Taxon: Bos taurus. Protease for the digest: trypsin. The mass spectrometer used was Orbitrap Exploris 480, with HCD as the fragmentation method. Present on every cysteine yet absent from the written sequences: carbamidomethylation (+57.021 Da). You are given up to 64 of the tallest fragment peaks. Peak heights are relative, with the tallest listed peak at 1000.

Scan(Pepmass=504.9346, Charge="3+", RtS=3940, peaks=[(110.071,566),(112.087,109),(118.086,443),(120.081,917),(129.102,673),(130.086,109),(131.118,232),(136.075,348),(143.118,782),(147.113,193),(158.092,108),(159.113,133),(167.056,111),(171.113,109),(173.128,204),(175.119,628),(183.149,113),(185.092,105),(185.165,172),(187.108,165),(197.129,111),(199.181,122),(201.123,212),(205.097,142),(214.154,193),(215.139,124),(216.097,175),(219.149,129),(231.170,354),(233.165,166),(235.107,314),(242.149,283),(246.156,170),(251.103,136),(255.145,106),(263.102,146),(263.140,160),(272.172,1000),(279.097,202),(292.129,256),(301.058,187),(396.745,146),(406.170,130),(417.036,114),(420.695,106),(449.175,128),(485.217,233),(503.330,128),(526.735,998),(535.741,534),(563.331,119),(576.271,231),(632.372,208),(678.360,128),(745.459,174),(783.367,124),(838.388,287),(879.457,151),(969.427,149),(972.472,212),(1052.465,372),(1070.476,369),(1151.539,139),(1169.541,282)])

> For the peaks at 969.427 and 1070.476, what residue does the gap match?
The match is threonine (T): gap 101.049, residue mass 101.048.

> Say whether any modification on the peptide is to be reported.
None.

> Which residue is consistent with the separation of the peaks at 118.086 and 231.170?
The residue matching the gap of 113.084 is leucine or isoleucine (L/I), residue mass 113.084.

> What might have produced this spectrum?
KSEHATEGETVILV 99%

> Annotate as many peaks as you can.
* 110.071 = immonium H
* 118.086 = y1
* 231.170 = y2
* 420.695 = b8++
* 485.217 = b9++
* 526.735 = b10-H2O++
* 535.741 = b10++
* 576.271 = b11-H2O++
* 783.367 = b7
* 969.427 = b9
* 1052.465 = b10-H2O
* 1070.476 = b10
* 1151.539 = b11-H2O
* 1169.541 = b11

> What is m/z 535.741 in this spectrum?
m/z 535.741 = b10++; the first 10 residues (KSEHATEGET), charge 2+.